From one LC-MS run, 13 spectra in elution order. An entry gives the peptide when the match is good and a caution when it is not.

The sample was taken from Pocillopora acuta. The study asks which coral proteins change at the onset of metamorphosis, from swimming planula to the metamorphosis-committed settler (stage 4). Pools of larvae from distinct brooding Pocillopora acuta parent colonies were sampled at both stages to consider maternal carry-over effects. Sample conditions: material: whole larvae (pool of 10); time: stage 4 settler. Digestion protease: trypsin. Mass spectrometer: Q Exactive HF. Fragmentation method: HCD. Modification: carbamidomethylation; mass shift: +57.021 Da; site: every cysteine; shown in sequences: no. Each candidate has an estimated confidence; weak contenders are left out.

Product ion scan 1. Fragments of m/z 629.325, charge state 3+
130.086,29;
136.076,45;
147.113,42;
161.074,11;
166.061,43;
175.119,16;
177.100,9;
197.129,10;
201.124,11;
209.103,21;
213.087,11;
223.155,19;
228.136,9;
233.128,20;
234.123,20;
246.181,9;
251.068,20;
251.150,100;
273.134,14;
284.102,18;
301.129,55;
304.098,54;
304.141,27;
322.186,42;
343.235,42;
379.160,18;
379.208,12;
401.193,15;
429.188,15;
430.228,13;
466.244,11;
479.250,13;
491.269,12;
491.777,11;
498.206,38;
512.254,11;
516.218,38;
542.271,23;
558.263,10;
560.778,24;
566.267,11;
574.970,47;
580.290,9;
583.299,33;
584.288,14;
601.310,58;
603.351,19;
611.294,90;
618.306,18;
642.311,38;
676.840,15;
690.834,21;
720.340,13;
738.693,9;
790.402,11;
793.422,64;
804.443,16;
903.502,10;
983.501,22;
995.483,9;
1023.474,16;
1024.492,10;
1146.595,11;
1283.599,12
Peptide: YHGVRP(ox)APEPYPYPVK
Assignment confidence: less likely, 35%
Runners-up: YHGVRPAP(ox)EPYPYPVK, less likely, 35%; YHGVRPAPEP(ox)YPYPVK, less likely, 5%; something else, less likely, 25%
The peaks do not settle the modification site.
Neutral mass: 1884.953 Da
Peaks accounted for (first sequence):
m/z 793.422: y14++
m/z 301.129: b2+
m/z 574.970: y15+++
m/z 136.076: imm(Y)
m/z 343.235: y3+
m/z 147.113: y1+
m/z 642.311: b11++
m/z 130.086: y1-NH3+
m/z 560.778: b10++
m/z 690.834: b12++
m/z 603.351: y5+
m/z 273.134: a2+
m/z 512.254: b9++
m/z 246.181: y2+

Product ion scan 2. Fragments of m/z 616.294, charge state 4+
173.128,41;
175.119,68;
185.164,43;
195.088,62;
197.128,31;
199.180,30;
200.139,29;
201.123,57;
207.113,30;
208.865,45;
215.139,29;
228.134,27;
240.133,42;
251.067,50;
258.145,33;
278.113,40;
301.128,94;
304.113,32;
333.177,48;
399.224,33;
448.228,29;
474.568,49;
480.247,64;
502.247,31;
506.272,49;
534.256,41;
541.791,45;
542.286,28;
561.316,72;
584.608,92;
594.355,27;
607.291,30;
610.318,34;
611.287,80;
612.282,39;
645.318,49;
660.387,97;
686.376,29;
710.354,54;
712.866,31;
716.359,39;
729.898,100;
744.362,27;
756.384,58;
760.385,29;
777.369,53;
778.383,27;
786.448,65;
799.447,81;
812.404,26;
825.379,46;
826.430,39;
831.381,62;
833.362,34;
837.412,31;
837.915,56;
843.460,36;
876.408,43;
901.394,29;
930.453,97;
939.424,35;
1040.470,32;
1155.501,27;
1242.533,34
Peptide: HGPVGLVHVDAHSDTNDVMFGEK at M+1
Assignment confidence: almost certain, 99%
Runners-up: none found
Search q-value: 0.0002 | Neutral mass: 2461.147 Da (M+1 peak)
Peaks accounted for:
m/z 660.387: b7+
m/z 584.608: b17+++
m/z 611.287: y5+
m/z 561.316: b6+
m/z 480.247: y4+
m/z 195.088: b2+
m/z 710.354: y6+
m/z 474.568: b14+++
m/z 506.272: b10++
m/z 333.177: y3+
m/z 825.379: y7+
m/z 541.791: b11++
m/z 876.408: b17++
m/z 939.424: y8+
m/z 1242.533: y11+
m/z 610.318: b12++
m/z 399.224: b8++
m/z 258.145: y2-H2O+
m/z 1040.470: y9+
m/z 304.113: internal SDT
m/z 901.394: y16++
m/z 448.228: b5+
m/z 1155.501: y10+

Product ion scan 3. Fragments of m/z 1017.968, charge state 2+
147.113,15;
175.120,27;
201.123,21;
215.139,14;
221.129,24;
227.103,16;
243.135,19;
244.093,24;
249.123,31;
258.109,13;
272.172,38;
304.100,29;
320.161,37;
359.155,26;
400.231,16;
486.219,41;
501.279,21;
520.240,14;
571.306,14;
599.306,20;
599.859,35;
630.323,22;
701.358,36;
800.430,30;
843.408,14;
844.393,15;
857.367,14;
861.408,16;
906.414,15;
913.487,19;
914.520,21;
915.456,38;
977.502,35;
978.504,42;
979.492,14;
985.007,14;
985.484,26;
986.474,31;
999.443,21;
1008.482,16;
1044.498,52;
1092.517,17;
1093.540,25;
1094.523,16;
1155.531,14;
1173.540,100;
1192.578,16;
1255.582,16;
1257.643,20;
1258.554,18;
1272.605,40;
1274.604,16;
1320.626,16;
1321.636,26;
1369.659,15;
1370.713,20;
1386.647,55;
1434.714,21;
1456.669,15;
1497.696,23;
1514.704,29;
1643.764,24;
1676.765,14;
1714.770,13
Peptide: TFAAEQNVEEDVAETQPR at M+1
Assignment confidence: almost certain, 99%
Runners-up: none found
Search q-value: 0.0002 | Neutral mass: 2033.921 Da (M+1 peak)
Peaks accounted for:
m/z 1173.540: y10+
m/z 1386.647: y12+
m/z 1044.498: y9+
m/z 1272.605: y11+
m/z 915.456: y8+
m/z 272.172: y2+
m/z 320.161: b3+
m/z 701.358: y6+
m/z 249.123: b2+
m/z 800.430: y7+
m/z 1514.704: y13+
m/z 175.120: y1+
m/z 359.155: internal ETQ
m/z 221.129: a2+
m/z 1643.764: y14+
m/z 1497.696: y13-NH3+
m/z 630.323: y5+
m/z 501.279: y4+
m/z 861.408: b8+
m/z 400.231: y3+
m/z 1255.582: y11-NH3+
m/z 1008.482: parent-H2O++
m/z 844.393: b8-NH3+
m/z 520.240: b5+
m/z 1155.531: y10-H2O+
m/z 843.408: b8-H2O+
m/z 1714.770: y15+
m/z 258.109: internal EQ

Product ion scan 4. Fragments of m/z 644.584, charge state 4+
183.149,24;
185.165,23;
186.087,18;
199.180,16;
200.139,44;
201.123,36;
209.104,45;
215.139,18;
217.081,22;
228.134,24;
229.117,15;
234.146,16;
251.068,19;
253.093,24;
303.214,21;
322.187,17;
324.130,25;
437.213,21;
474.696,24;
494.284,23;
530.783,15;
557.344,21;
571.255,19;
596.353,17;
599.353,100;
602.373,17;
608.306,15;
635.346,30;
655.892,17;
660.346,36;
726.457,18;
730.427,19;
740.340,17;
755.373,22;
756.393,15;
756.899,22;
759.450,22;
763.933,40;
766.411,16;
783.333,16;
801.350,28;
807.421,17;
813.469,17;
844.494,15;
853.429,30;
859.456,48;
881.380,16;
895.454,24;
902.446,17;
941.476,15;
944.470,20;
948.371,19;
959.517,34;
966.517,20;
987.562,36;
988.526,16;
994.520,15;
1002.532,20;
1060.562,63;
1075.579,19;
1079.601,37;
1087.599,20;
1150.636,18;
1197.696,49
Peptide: DHAIYSNM(ox)VSEIPIKENQIVTR at M+2
Assignment confidence: almost certain, 99%
Runners-up: none found
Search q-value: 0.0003 | Neutral mass: 2574.307 Da (M+2 peak)
Peaks accounted for:
m/z 599.353: y10++
m/z 1197.696: y10+
m/z 859.456: y7+
m/z 763.933: y13++
m/z 987.562: y8+
m/z 801.350: b7+
m/z 324.130: b3+
m/z 253.093: b2+
m/z 474.696: b8++
m/z 494.284: y8++
m/z 437.213: b4+
m/z 948.371: b8+
m/z 730.427: y6+
m/z 655.892: y11++
m/z 813.469: y14++
m/z 322.187: internal HAI
m/z 783.333: b7-H2O+

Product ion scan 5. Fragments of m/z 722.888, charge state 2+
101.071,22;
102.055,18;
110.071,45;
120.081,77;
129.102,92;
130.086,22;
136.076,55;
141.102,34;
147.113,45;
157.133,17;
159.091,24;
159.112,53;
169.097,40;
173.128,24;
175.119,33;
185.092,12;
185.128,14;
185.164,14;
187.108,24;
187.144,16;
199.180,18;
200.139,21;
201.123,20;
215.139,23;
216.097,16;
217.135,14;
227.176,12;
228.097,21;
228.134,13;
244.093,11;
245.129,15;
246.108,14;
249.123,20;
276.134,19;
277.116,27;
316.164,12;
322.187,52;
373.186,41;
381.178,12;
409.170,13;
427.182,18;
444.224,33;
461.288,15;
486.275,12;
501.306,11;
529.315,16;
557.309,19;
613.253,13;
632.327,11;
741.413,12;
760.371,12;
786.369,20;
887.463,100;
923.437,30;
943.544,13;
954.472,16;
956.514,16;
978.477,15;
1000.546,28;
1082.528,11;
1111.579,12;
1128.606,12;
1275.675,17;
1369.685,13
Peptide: APFQLPAEEWKK at M+1
Assignment confidence: almost certain, 99%
Runners-up: none found
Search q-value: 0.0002 | Neutral mass: 1443.761 Da (M+1 peak)
Peaks accounted for:
m/z 887.463: y7+
m/z 129.102: y1-H2O+
m/z 120.081: imm(F)
m/z 147.113: y1+
m/z 373.186: internal PFQ
m/z 169.097: b2+
m/z 141.102: a2+
m/z 444.224: b4+
m/z 1000.546: y8+
m/z 159.091: imm(W)
m/z 130.086: y1-NH3+
m/z 101.071: imm(Q)
m/z 557.309: b5+
m/z 427.182: internal PAEE
m/z 102.055: imm(E)
m/z 1275.675: y10+
m/z 529.315: a5+
m/z 461.288: y3+
m/z 316.164: b3+
m/z 1128.606: y9+
m/z 486.275: internal PFQL
m/z 1111.579: y9-NH3+

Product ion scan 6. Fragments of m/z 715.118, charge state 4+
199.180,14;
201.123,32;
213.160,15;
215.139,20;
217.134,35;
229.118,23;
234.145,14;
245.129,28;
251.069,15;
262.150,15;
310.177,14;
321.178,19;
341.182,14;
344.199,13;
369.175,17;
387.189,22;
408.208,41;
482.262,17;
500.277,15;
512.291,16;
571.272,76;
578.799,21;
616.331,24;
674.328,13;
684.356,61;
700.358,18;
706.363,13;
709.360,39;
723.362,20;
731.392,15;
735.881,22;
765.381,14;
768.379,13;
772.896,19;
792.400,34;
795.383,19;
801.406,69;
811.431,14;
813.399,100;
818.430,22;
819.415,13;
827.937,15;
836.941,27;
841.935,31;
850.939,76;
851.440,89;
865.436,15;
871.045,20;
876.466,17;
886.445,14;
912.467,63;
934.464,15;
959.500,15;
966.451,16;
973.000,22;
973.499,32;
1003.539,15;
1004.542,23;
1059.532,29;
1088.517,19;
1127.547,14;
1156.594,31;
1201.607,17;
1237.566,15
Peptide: ESGLIINNSSHHGVVGVPFVEIYSSSK at M+1
Assignment confidence: almost certain, 99%
Runners-up: none found
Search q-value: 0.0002 | Neutral mass: 2856.443 Da (M+1 peak)
Peaks accounted for:
m/z 813.399: y7+
m/z 851.440: b17++ isotope
m/z 850.939: b17++
m/z 571.272: y5+
m/z 801.406: b16++
m/z 912.467: y8+
m/z 684.356: y6+
m/z 408.208: y4+
m/z 217.134: internal PF-CO
m/z 792.400: b16-H2O++
m/z 201.123: internal VE-CO
m/z 973.499: b19++ isotope
m/z 1156.594: y10+
m/z 841.935: b17-H2O++
m/z 1059.532: y9+
m/z 245.129: internal PF
m/z 229.118: internal VE
m/z 387.189: b4+
m/z 973.000: b19++
m/z 578.799: y10++
m/z 723.362: b14++
m/z 772.896: b15++
m/z 795.383: y7-H2O+
m/z 321.178: y3+
m/z 482.262: b5-H2O+
m/z 369.175: b4-H2O+
m/z 500.277: b5+
m/z 234.145: y2+
m/z 344.199: internal VPF

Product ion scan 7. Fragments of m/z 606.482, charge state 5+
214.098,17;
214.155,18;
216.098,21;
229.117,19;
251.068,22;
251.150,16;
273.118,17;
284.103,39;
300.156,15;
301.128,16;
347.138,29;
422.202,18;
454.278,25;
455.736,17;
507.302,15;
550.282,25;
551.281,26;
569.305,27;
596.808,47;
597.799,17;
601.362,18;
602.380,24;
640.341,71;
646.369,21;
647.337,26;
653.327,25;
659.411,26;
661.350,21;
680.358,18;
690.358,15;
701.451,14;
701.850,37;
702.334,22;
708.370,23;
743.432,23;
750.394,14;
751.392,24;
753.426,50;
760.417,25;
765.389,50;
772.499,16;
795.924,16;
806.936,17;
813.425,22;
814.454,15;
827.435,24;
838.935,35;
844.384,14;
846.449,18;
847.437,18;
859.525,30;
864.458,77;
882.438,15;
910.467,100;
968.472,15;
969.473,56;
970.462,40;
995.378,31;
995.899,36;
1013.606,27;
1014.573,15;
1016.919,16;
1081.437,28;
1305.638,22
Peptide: TANEMRDDYYFAHTTSEEILADLGHK at M+1
Assignment confidence: about even, 60%
Runners-up: something else, about even, 40%
Neutral mass: 3027.374 Da (M+1 peak)
Peaks accounted for:
m/z 640.341: y6+
m/z 753.426: y7+
m/z 1081.437: b18++
m/z 569.305: y5+
m/z 454.278: y4+
m/z 597.799: y11-NH3++
m/z 1016.919: b17++

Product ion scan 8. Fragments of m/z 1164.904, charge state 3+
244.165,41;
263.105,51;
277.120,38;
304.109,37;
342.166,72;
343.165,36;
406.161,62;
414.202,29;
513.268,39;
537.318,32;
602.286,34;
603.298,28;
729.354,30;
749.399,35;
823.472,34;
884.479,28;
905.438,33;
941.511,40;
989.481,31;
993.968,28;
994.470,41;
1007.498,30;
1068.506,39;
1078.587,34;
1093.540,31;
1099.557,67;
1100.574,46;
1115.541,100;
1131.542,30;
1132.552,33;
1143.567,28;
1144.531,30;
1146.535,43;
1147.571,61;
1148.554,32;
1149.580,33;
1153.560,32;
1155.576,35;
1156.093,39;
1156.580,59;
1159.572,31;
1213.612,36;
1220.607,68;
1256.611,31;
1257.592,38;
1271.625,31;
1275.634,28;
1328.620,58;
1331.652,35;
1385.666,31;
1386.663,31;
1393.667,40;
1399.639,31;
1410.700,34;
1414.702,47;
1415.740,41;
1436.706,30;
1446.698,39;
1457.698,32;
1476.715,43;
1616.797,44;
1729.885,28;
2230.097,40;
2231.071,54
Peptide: EFEITSETNPIPSTIYQFHYTGWPDHGVPK at M+2
Assignment confidence: more likely than not, 70%
Runners-up: EFEITSETN(deam)PIPSTIYQFHYTGWPDHGVPK at M+1, less likely, 15%
A deamidated peptide is hard to tell from a heavier isotope of the unmodified one.
Neutral mass: 3491.690 Da (M+2 peak)
Peaks accounted for (first sequence):
m/z 1115.541: y19++
m/z 1220.607: y21++
m/z 406.161: b3+
m/z 244.165: y2+
m/z 2230.097: y19+
m/z 1393.667: y12+
m/z 277.120: b2+
m/z 749.399: y7+
m/z 602.286: b5-H2O+
m/z 537.318: y5+
m/z 1256.611: y11+
m/z 1093.540: y10+

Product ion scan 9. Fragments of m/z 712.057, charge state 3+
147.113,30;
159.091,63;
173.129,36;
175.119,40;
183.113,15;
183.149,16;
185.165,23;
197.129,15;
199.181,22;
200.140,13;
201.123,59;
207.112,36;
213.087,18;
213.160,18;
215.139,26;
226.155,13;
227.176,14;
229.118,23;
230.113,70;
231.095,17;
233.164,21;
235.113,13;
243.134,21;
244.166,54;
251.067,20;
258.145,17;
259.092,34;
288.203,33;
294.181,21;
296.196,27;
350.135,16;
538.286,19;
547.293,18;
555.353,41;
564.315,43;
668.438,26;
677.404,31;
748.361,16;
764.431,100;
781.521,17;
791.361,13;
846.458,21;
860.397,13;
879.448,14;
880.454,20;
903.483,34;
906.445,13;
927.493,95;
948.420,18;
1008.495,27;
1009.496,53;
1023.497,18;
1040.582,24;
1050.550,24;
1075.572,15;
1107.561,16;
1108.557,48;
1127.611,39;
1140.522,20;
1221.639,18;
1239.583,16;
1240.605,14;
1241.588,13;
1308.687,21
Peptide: WSKPHVGTLSLYSLFELR at M+1
Assignment confidence: highly likely, 90%
Runners-up: none found
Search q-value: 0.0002 | Neutral mass: 2133.149 Da (M+1 peak)
Peaks accounted for:
m/z 764.431: y6+
m/z 927.493: y7+
m/z 159.091: imm(W)
m/z 564.315: y4+
m/z 175.119: y1+
m/z 1127.611: y9+
m/z 288.203: y2+
m/z 677.404: y5+
m/z 1040.582: y8+
m/z 538.286: b10-H2O++
m/z 547.293: b10++
m/z 258.145: internal VGT
m/z 1075.572: b10-H2O+

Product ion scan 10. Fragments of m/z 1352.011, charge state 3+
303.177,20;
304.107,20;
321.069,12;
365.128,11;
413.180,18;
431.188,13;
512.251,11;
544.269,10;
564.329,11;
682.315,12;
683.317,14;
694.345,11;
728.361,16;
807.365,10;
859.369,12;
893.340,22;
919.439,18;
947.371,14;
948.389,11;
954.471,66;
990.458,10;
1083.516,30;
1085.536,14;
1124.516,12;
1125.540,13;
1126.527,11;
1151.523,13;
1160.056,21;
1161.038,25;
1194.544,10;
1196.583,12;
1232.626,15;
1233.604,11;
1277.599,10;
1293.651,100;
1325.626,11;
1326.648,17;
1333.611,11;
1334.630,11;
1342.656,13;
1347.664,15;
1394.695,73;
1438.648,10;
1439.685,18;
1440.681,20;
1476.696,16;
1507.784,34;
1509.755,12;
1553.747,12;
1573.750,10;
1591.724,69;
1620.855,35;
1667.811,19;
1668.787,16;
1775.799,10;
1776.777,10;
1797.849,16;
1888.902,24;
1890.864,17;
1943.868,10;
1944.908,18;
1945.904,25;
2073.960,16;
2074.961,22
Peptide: FFIRPFNYFDEDPSIGSTNAILITPIEPYNFSAQK at M+2
Assignment confidence: almost certain, 98%
Runners-up: none found
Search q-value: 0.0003 | Neutral mass: 4053.011 Da (M+2 peak)
Peaks accounted for:
m/z 1293.651: y11+
m/z 1394.695: y12+
m/z 1591.724: b12+
m/z 954.471: y8+
m/z 1620.855: y14+
m/z 1507.784: y13+
m/z 1083.516: y9+
m/z 1945.904: b16+
m/z 1888.902: b15+
m/z 1160.056: b20++
m/z 1944.908: b34-NH3++
m/z 1476.696: b11+
m/z 1232.626: b9+
m/z 1347.664: b10+
m/z 1085.536: b8+
m/z 1151.523: b20-NH3++
m/z 1196.583: y10+
m/z 1124.516: b19++
m/z 564.329: b4+
m/z 694.345: y6+
m/z 1775.799: b14+

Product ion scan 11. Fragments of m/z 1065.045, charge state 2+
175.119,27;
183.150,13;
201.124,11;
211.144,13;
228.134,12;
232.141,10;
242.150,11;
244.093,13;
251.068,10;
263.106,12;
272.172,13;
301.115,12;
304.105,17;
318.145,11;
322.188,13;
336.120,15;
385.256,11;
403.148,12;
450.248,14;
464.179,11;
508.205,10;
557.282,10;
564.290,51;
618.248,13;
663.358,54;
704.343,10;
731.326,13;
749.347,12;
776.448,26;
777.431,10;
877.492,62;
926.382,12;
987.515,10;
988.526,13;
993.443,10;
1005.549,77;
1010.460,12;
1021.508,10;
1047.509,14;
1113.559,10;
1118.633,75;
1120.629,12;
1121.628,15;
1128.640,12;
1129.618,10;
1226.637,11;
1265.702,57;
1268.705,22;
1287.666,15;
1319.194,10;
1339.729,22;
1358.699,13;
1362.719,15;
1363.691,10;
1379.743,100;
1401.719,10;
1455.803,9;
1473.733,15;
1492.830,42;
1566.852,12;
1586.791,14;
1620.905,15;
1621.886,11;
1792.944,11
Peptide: ATYGDQLNFLQTIVNQFR at M+1
Assignment confidence: almost certain, 99%
Runners-up: none found
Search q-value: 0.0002 | Neutral mass: 2128.075 Da (M+1 peak)
Peaks accounted for:
m/z 1379.743: y11+
m/z 1005.549: y8+
m/z 1118.633: y9+
m/z 877.492: y7+
m/z 1265.702: y10+
m/z 663.358: y5+
m/z 564.290: y4+
m/z 1492.830: y12+
m/z 175.119: y1+
m/z 776.448: y6+
m/z 1362.719: y11-NH3+
m/z 336.120: internal YGD
m/z 450.248: y3+
m/z 988.526: y8-NH3+
m/z 244.093: internal DQ
m/z 322.188: y2+
m/z 618.248: b6-H2O+
m/z 228.134: internal LN
m/z 1010.460: b9+
m/z 301.115: internal GDQ
m/z 749.347: b7+
m/z 1792.944: y15+
m/z 242.150: internal QL
m/z 318.145: b3-H2O+
m/z 464.179: internal YGDQ
m/z 993.443: b9-NH3+
m/z 508.205: b5+

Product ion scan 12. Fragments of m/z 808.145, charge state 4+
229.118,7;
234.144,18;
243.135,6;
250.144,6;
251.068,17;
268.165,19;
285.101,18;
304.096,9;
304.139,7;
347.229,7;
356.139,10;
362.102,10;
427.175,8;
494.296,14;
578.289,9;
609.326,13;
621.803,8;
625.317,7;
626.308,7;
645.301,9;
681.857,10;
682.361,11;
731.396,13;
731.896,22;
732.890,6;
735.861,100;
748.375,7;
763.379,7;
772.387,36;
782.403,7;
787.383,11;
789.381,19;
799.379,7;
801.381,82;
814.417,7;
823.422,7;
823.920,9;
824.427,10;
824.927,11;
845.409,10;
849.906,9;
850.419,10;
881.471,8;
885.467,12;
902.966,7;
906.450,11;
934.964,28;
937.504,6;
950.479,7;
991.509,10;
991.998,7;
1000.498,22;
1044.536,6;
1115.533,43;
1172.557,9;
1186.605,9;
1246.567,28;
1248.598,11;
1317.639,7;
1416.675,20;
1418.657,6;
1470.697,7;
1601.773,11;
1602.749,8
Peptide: M(ox)HAAYVRPGGVSLDMPIGLMDDIYDFISK at M+2
Assignment confidence: highly likely, 95%
Runners-up: none found
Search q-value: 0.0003 | Neutral mass: 3228.551 Da (M+2 peak)
Peaks accounted for:
m/z 735.861: b14++
m/z 801.381: b15++
m/z 1115.533: y9+
m/z 772.387: y6+
m/z 934.964: b18++
m/z 1246.567: y10+
m/z 1000.498: y8+
m/z 1416.675: y12+
m/z 268.165: internal PIG
m/z 234.144: y2+
m/z 285.101: b2+
m/z 494.296: y4+
m/z 609.326: y5+
m/z 885.467: y7+
m/z 906.450: b17++
m/z 362.102: internal MDD
m/z 991.509: b19++
m/z 356.139: b3+
m/z 845.409: b7+
m/z 578.289: b11++
m/z 849.906: b16++
m/z 427.175: b4+
m/z 621.803: b12++
m/z 347.229: y3+
m/z 229.118: internal LD

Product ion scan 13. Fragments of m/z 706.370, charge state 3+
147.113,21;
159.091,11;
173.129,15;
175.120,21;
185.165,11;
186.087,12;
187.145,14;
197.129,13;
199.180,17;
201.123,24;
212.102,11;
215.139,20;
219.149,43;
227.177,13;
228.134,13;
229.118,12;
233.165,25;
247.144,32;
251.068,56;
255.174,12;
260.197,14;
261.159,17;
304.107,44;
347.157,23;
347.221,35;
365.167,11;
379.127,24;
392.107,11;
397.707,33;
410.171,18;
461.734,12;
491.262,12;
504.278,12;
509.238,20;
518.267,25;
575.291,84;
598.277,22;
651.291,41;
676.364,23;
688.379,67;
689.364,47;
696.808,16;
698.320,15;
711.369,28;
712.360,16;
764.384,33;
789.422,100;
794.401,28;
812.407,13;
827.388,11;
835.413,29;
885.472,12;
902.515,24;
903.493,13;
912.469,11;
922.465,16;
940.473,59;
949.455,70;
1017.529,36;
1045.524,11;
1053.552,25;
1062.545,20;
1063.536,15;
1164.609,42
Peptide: IPGASGDLTQLLNAICCAIK at M+2
Assignment confidence: almost certain, 99%
Runners-up: none found
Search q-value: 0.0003 | Neutral mass: 2116.088 Da (M+2 peak)
Peaks accounted for:
m/z 949.455: y8+
m/z 940.473: b10+
m/z 651.291: y5+
m/z 764.384: y6+
m/z 835.413: y7+
m/z 794.401: b9-H2O+
m/z 711.369: b8+
m/z 1053.552: b11+
m/z 598.277: b7+
m/z 147.113: y1+
m/z 1062.545: y9+
m/z 922.465: b10-H2O+
m/z 260.197: y2+
m/z 812.407: b9+
m/z 491.262: y4+
m/z 1045.524: y9-NH3+
m/z 392.107: internal CCA
m/z 912.469: a10+